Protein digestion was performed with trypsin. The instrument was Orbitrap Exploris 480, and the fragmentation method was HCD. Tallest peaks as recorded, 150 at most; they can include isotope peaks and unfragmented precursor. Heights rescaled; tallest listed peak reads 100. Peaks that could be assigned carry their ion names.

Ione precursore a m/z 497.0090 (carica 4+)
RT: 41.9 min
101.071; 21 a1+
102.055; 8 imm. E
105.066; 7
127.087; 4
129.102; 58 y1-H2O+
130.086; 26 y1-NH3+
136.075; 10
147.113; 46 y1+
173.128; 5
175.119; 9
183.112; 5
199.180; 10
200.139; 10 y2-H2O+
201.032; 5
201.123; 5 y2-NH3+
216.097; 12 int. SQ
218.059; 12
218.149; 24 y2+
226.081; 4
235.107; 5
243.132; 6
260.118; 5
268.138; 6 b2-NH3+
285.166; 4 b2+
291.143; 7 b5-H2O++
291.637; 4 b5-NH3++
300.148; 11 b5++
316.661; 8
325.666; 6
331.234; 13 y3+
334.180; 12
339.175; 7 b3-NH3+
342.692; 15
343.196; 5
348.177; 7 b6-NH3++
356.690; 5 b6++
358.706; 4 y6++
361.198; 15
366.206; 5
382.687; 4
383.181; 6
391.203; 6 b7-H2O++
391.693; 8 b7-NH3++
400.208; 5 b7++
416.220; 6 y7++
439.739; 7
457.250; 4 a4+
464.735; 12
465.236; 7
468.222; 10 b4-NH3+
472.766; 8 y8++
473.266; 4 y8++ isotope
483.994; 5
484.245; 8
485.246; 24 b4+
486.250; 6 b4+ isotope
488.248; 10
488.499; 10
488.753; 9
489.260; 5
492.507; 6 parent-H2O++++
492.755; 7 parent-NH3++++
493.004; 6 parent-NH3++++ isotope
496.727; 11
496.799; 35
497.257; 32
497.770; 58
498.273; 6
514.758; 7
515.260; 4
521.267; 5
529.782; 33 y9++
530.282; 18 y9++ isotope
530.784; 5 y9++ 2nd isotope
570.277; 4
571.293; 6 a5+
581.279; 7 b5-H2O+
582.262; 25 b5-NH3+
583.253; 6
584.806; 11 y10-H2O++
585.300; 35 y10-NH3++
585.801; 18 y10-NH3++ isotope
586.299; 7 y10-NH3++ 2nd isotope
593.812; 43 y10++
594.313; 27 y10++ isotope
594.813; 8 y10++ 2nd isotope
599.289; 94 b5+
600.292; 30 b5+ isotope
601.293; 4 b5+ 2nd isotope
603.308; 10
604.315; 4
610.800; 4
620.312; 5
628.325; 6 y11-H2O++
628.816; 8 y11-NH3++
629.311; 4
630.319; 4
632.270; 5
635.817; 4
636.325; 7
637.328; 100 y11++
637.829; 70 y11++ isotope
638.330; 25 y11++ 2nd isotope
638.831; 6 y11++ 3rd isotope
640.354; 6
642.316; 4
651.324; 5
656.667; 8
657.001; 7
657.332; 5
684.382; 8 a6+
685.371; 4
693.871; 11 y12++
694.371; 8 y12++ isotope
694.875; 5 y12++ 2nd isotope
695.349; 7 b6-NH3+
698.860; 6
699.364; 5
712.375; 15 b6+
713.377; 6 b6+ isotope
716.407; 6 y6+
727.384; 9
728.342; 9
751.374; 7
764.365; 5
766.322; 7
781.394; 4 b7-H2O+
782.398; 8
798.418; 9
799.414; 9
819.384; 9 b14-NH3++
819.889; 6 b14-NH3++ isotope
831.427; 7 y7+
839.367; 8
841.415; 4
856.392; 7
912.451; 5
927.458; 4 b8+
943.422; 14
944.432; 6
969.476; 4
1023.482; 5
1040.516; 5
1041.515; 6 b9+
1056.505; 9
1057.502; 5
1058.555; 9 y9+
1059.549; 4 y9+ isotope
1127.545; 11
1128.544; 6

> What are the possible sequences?
QRAENLSQNIDRNDLAK [very high]

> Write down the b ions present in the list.
b2, b4, b5, b6, b7, b8 and b9.

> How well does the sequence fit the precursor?
Calculated m/z: 497.0094; error: -0.9 ppm.

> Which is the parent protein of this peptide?
CAP-Gly protein (BILFYP9_04628, A0A6N2XEA1, Bacteroides intestinalis), residues 226 to 242 (other genes whose proteins hold it: 4).

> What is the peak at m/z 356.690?
Assignment for m/z 356.690: b6++, i.e. the first 6 residues (QRAENL), charge 2+.